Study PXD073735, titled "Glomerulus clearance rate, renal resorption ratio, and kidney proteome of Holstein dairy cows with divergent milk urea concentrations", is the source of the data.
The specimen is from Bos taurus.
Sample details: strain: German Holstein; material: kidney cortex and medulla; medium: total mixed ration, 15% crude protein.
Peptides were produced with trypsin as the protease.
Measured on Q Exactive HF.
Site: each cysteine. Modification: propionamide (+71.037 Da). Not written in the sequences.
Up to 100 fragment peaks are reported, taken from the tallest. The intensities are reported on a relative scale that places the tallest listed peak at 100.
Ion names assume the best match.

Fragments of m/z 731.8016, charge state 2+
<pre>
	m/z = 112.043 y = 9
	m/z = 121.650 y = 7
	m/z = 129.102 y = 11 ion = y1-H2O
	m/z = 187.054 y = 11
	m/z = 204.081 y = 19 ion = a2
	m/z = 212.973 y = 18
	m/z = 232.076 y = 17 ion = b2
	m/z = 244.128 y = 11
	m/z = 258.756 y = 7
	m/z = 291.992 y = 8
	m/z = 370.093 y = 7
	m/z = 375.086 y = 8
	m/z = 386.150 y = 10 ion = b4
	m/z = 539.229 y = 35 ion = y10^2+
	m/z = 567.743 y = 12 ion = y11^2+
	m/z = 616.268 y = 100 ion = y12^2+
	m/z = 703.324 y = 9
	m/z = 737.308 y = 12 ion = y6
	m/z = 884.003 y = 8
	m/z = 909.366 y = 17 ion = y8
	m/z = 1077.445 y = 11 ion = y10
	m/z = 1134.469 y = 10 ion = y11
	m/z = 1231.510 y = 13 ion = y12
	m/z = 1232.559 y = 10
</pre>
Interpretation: GCPGPAGDADTCEK
Certainty: 0.90
Also possible: none
Mods: only the fixed ones | Monoisotopic mass: 1461.5864 Da | Intensity explained: 70% | Bond coverage: 5 of 13 | Protein's organism: Bos taurus | Observed mass: 1461.589 Da | Order not shown by the fragments: G1-C2, P5-A6, G7-D8, A9-K14